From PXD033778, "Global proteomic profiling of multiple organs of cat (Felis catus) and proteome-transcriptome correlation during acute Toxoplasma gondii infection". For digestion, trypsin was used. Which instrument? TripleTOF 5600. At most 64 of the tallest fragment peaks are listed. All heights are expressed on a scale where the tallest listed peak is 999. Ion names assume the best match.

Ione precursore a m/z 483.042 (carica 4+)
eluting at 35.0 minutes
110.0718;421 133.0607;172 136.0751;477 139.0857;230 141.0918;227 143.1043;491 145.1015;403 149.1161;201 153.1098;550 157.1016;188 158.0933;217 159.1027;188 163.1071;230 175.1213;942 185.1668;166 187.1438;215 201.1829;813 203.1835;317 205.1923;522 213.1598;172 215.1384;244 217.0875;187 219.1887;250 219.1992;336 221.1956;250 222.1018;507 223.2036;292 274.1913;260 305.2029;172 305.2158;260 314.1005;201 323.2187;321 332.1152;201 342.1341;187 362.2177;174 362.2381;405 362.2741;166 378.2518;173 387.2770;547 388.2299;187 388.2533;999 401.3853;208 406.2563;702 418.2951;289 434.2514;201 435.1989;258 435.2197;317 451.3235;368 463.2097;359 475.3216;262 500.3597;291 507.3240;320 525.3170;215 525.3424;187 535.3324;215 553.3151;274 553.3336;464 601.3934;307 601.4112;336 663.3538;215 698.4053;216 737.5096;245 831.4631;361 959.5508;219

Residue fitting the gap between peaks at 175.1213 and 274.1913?
The observed gap, 99.0700, agrees with the residue mass of valine (V), 99.0684.

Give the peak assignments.
175.12 y1
274.19 y2
387.28 y3
500.36 y4
601.41 y5
831.46 y7
406.26 b1
553.33 b2
158.09 y1-NH3
535.33 b2-H2O
525.34 a2
314.10 internal DDT-H2O
332.12 internal DDT
305.22 whole tag

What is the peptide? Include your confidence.
(+304.21)-TFIK(+304.21)DDTLLVR
Match probability: 99%
Could also be: none found

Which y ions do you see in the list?
y1, y2, y3, y4, y5 and y7.

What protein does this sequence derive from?
TNF receptor-associated factor (TRAF6, A0ABI7XSM8), residues 505 to 515.